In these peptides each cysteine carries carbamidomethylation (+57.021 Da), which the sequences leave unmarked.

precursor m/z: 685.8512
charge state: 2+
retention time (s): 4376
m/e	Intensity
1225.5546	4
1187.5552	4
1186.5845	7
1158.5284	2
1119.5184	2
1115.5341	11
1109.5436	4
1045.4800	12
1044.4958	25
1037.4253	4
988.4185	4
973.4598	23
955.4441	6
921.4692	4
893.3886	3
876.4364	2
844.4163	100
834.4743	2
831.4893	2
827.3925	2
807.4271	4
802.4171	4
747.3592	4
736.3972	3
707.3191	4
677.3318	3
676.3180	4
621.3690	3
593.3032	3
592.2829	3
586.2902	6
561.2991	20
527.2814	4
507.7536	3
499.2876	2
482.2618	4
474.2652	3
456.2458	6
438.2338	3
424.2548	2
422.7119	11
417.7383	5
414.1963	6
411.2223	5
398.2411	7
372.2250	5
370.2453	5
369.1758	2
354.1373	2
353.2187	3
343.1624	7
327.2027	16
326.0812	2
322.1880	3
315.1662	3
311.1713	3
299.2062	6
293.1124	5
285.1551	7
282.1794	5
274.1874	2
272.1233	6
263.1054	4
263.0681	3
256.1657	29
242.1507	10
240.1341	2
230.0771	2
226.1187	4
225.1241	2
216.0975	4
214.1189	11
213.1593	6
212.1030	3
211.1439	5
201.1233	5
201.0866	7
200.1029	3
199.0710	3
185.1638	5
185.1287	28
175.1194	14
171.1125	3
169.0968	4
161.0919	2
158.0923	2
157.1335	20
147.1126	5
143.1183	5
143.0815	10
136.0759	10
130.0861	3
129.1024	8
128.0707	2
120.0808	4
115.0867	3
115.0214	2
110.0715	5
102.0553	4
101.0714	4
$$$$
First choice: ALAAAEPADSGLER (high)
Mods: none | Calculated monoisotopic mass: 1369.6838 Da | Mass error: +3.0 ppm | Intensity explained: 61% | Organism: Homo sapiens | Precursor neutral mass: 1369.688 Da
Annotation: 102.0553 = imm(E) | 115.0867 = AA-CO internal | 143.0815 = AA internal | 143.1183 = GL-CO internal | 157.1335 = a2 | 158.0923 = y1-NH3 | 169.0968 = PA internal | 171.1125 = GL internal | 175.1194 = y1 | 185.1287 = b2 | 201.0866 = AE internal | 214.1189 = AAA internal | 256.1657 = b3 | 272.1233 = AAE internal | 299.2062 = a4 | 327.2027 = b4 | 343.1624 = AAAE internal | 369.1758 = AAEP internal | 370.2453 = a5 | 398.2411 = b5 | 414.1963 = y8-NH3 2+ | 422.7119 = y8 2+ | 474.2652 = y4 | 499.2876 = a6 | 527.2814 = b6 | 561.2991 = y5 | 677.3318 = precursor-NH3 2+ | 747.3592 = y7 | 827.3925 = y8-NH3 | 844.4163 = y8 | 955.4441 = y9-H2O | 973.4598 = y9 | 1044.4958 = y10 | 1115.5341 = y11

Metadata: The sample under study is from Homo sapiens. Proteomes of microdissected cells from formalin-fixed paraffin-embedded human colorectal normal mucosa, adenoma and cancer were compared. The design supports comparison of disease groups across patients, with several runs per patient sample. The sample: material: colorectal tissue, microdissected cells (FFPE); clinical group: normal mucosa. Fragmentation method: HCD.